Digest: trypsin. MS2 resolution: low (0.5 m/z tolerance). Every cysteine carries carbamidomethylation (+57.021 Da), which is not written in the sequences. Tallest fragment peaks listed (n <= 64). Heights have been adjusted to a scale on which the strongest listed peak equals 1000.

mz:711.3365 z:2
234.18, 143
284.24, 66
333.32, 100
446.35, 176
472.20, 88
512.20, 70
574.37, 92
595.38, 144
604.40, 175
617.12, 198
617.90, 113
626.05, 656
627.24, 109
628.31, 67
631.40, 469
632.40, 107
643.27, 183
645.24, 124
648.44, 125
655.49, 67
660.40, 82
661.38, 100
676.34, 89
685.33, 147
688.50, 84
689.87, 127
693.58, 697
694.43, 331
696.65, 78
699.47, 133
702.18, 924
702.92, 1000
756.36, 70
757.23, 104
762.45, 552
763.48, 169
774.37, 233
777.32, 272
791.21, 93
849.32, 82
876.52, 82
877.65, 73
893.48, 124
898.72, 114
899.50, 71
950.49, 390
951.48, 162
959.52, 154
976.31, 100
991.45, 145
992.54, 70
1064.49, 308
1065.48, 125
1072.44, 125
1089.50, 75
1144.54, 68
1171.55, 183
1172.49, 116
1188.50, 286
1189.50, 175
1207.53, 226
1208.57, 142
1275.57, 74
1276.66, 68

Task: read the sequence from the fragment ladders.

For the precursor at m/z 711.3365 in charge state 2+, the neutral mass is 1420.658 Da.

From a start of water plus a proton (19.018), the y ions read from the C-terminal end:
y2 234.18: +215.16 = a gap that may be K/Q + S, or N + T (this step gives no order)
y3 333.32: +99.14 = V
y4 446.35: +113.03 = L/I
y5 574.37: +128.02 = K/Q
y6 631.40: +57.03 = G
y7 762.45: +131.05 = M
y8 893.48: +131.03 = M
y9 950.49: +57.01 = G
y10 1064.49: +114.00 = N
Last y -> MH+ (whole peptide): 357.18 = a stretch that the mass alone does not identify

b ladder (N-terminus first), start = proton (1.007):
b? 472.20: +471.19 = a stretch that the mass alone does not identify
b? 660.40: +188.20 = a gap that may be G + M, or S + T (this step gives no order)
b? 791.21: +130.81 = M
b? 976.31: +185.10 = a gap that may be A + N, or G + K/Q (this step gives no order)
b? 1089.50: +113.19 = L/I
b? 1188.50: +99.00 = V
b? 1275.57: +87.07 = S
Mass difference, last b ion to MH+ minus H2O: 128.09 = K/Q

These singly charged ions give only part of the sequence: [gap 357.18]NGMMG(K/Q)LVS(K/Q). L = Leu or Ile.

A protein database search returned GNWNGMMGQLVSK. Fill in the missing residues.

- GNW: calculated 357.144, observed 357.18
Total: 1420.659 Da calculated, 1420.658 Da from the precursor.

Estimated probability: 99%
Annotation: 234.18 [y2]; 333.32 [y3]; 446.35 [y4]; 574.37 [y5]; 631.40 [y6]; 762.45 [y7]; 893.48 [y8]; 950.49 [y9]; 1064.49 [y10]; 626.05 [y11++]; 472.20 [b4]; 660.40 [b6]; 791.21 [b7]; 976.31 [b9]; 1089.50 [b10]; 1188.50 [b11]; 1275.57 [b12]; 512.20 [b5-NH3]; 643.27 [b6-NH3]; 774.37 [b7-NH3]; 1072.44 [b10-NH3]; 1171.55 [b11-NH3]; 702.18 [parent-H2O++]; 632.40 [y6 M+1]; 763.48 [y7 M+1]; 951.48 [y9 M+1]; 1065.48 [y10 M+1]; 1172.49 [b11-NH3 M+1]; 1189.50 [b11 M+1]; 1276.66 [b12 M+1]